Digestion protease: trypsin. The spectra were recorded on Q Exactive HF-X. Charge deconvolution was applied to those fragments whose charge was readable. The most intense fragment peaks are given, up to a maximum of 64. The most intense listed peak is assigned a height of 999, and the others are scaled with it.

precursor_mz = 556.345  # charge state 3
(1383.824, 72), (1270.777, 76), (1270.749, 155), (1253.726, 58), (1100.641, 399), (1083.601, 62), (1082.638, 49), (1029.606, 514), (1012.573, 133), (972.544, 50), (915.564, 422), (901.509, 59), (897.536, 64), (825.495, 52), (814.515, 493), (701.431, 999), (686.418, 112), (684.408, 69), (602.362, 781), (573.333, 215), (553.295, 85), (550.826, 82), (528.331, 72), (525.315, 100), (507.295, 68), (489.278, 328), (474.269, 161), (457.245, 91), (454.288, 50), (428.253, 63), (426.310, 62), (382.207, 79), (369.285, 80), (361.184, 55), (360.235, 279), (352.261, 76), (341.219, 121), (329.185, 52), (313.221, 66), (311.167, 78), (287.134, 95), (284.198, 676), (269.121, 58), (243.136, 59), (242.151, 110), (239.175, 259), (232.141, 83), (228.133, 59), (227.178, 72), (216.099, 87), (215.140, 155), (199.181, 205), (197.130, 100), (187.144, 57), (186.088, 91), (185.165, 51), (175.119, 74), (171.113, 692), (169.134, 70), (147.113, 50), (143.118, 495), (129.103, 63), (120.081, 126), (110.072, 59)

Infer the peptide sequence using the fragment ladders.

The precursor is at m/z 556.345, its charge is 3+, and its neutral mass is 1666.013 Da.

For the y series, read from the C-terminus and start from water plus a proton (19.018):
y1 147.113: +128.095 = K
y3 360.235: +213.122 = a gap consistent with G + R, or N + V
y4 489.278: +129.043 = E
y5 602.362: +113.084 = L/I
y6 701.431: +99.069 = V
y7 814.515: +113.084 = L/I
y8 915.564: +101.049 = T
y9 1029.606: +114.042 = N
y10 1100.641: +71.035 = A
y12 1270.749: +170.108 = a gap consistent with A + V, or G + L/I
y13 1383.824: +113.075 = L/I
From: last y ion; to: whole peptide (MH+); difference: 283.20 = a gap, not read here

b ions in order from the N-terminus, measured from a proton (1.007):
b2 171.113: +170.106 = a gap consistent with A + V, or G + L/I
b3 284.198: +113.085 = L/I

From these steps alone: (170.106 Da)LL(170.108 Da)ANTLVLE(213.122 Da)K. Read L as L or I.

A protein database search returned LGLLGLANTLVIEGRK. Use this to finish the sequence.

170.106 Da is LG, whose residues add up to 170.106.
170.108 Da is GL, whose residues add up to 170.106.
213.122 Da is GR, whose residues add up to 213.123.
Whole peptide: calculated 1666.014 Da, measured 1666.013.

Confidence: near certain, 99%
Annotation: 701.431 y6; 602.362 y5; 171.113 b2; 284.198 b3; 1029.606 y9; 143.118 a2; 814.515 y7; 915.564 y8; 1100.641 y10; 489.278 y4; 360.235 y3; 215.140 internal-TL; 1270.749 y12; 1012.573 y9-NH3; 341.219 internal-GLLG; 242.151 internal-GLA; 197.130 internal-TL-H2O; 287.134 internal-ANT; 186.088 internal-AN; 216.099 internal-NT; 550.826 y10 2+; 1383.824 y13; 684.408 y6-NH3; 129.103 y1-H2O; 428.253 internal-NTLV; 243.136 internal-IE; 1253.726 y12-NH3; 187.144 internal-TL-CO; 329.185 internal-NTL; 147.113 y1; 1082.638 y10-H2O